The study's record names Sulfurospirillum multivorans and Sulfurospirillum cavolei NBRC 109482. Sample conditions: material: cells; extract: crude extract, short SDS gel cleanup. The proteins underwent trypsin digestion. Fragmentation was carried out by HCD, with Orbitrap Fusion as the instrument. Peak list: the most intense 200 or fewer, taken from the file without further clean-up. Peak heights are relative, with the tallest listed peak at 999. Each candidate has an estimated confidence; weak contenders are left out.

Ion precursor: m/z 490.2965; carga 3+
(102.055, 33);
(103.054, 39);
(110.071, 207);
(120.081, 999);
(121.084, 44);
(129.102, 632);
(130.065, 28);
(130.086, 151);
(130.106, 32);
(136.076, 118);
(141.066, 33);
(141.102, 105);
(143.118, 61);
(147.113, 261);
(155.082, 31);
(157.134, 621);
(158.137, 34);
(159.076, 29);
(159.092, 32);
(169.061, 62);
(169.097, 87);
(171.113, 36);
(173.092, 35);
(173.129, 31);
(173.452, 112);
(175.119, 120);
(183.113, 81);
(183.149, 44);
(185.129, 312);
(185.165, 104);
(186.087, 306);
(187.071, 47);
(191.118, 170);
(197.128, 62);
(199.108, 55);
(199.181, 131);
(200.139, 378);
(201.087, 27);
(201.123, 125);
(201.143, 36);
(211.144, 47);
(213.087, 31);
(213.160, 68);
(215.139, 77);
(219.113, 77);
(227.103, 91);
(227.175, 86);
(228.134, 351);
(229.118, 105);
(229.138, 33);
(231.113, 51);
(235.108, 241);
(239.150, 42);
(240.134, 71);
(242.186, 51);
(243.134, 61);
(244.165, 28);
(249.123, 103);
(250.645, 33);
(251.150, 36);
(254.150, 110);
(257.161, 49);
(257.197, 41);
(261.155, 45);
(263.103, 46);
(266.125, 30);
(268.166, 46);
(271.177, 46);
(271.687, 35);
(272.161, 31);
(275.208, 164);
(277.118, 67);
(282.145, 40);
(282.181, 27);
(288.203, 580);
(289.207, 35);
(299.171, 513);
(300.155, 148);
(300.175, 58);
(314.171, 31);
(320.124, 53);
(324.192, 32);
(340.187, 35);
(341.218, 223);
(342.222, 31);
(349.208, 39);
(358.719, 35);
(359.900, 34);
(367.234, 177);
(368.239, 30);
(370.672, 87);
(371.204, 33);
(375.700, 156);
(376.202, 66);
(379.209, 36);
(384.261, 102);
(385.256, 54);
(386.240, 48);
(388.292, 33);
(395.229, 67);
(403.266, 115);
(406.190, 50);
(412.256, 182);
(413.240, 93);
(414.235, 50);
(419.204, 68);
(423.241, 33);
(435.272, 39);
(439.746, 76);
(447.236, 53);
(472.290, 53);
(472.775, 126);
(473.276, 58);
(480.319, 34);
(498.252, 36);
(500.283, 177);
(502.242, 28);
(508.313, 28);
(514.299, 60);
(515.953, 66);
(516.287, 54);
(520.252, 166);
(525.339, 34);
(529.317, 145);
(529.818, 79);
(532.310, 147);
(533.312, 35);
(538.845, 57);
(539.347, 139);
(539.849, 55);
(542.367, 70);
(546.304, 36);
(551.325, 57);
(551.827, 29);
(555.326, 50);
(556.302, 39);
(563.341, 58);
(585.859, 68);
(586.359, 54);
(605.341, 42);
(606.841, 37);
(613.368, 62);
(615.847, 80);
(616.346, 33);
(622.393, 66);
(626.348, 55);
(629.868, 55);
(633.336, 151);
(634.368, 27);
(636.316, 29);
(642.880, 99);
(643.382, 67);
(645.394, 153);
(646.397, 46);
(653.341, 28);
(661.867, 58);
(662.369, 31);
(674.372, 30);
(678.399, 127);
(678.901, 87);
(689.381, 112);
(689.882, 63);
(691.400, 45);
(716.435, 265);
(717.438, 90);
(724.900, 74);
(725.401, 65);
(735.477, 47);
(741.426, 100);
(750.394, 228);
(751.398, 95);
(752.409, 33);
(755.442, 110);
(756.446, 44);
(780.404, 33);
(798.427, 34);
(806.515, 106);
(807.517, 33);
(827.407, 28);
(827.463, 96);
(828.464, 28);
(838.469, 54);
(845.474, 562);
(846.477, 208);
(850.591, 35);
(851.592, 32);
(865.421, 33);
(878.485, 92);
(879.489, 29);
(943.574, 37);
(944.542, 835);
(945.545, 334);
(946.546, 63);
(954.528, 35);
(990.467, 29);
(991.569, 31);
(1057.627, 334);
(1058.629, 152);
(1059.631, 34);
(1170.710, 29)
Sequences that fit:
1. LANLIVEALEQKK, near certain
PTMs: none
Explained intensity: 43%
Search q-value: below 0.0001
Protein: Two component response regulator (SMUL_1683, A0AA86DZL9)
Protein's organism: Sulfurospirillum multivorans
Residues the ladder does not order: none
Fragment matches: 102.055 is imm(E); 129.102 is y1-H2O; 130.086 is y1-NH3; 130.106 is y1-H2O isotope; 147.113 is y1; 157.134 is a2; 158.137 is a2 isotope; 185.129 is b2; 257.197 is y2-H2O; 271.177 is a3; 275.208 is y2; 282.145 is b3-NH3; 299.171 is b3; 300.155 is int. VEA; 300.175 is b3 isotope; 314.171 is int. EAL; 341.218 is int. NLI; 342.222 is int. NLI isotope; 358.719 is y6++; 384.261 is a4; 385.256 is y3-H2O; 386.240 is y3-NH3; 395.229 is b4-NH3; 403.266 is y3; 412.256 is b4; 413.240 is int. IVEA; 414.235 is y7-H2O++; 423.241 is y7++; 472.775 is y8++; 473.276 is y8++ isotope; 508.313 is b5-NH3; 514.299 is y4-H2O; 525.339 is b5; 529.317 is y9++; 529.818 is y9++ isotope; 532.310 is y4; 533.312 is y4 isotope; 585.859 is y10++; 586.359 is y10++ isotope; 634.368 is y11-NH3++; 642.880 is y11++; 643.382 is y11++ isotope; 645.394 is y5; 646.397 is y5 isotope; 678.399 is y12++; 678.901 is y12++ isotope; 716.435 is y6; 717.438 is y6 isotope; 827.463 is y7-H2O; 828.464 is y7-H2O isotope; 845.474 is y7; 846.477 is y7 isotope; 944.542 is y8; 945.545 is y8 isotope; 946.546 is y8 2nd isotope; 1057.627 is y9; 1058.629 is y9 isotope; 1059.631 is y9 2nd isotope; 1170.710 is y10